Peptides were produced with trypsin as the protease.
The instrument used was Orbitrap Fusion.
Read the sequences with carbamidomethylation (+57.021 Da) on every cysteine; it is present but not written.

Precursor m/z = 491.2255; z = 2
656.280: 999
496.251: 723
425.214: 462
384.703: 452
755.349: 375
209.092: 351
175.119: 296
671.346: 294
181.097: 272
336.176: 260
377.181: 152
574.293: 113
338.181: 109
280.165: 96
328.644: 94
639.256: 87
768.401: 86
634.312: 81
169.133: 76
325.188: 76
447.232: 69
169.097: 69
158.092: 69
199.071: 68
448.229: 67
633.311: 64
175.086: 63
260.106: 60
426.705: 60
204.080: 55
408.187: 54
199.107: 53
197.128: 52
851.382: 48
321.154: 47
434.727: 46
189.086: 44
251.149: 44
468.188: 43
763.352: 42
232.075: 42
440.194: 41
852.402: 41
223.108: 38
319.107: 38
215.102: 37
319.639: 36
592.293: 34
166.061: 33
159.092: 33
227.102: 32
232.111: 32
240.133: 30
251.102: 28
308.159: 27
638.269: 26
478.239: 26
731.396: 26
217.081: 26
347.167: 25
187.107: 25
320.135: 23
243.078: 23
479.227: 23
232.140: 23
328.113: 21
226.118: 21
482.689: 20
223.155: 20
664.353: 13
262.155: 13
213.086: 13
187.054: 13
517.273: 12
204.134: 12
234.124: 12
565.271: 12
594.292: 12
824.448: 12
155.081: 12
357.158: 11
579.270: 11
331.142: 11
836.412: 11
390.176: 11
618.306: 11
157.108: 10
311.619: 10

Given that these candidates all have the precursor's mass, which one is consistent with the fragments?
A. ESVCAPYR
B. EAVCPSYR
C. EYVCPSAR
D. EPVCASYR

D, which is EPVCASYR. Compare the matched b and y ions: 5 for A, 5 for B, 3 for C and 10 for D.

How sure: 0.99
Fragment annotation: [(157.108, "y1-H2O"), (158.092, "y1-NH3"), (169.133, "int. PV-CO"), (175.119, "y1"), (197.128, "int. PV"), (199.107, "a2"), (204.080, "int. CA-CO"), (209.092, "b2-H2O"), (223.108, "int. SY-CO"), (227.102, "b2"), (232.075, "int. CA"), (232.111, "int. VC-CO"), (251.102, "int. SY"), (260.106, "int. VC"), (308.159, "b3-H2O"), (319.107, "int. CAS"), (319.639, "y5-H2O²⁺"), (321.154, "y2-NH3"), (328.644, "y5²⁺"), (331.142, "int. VCA"), (338.181, "y2"), (357.158, "int. PVC"), (408.187, "y3-NH3"), (425.214, "y3"), (426.705, "y7²⁺"), (468.188, "b4-H2O"), (478.239, "y4-H2O"), (479.227, "y4-NH3"), (496.251, "y4"), (638.269, "y5-H2O"), (639.256, "y5-NH3"), (656.280, "y5"), (755.349, "y6"), (852.402, "y7")]
Further peaks fit a co-eluting peptide: VDPPGAVGDR [z=2] - b2 215.102, y3 347.167, y5 517.273, y6 574.293, y7 671.346, y8 768.401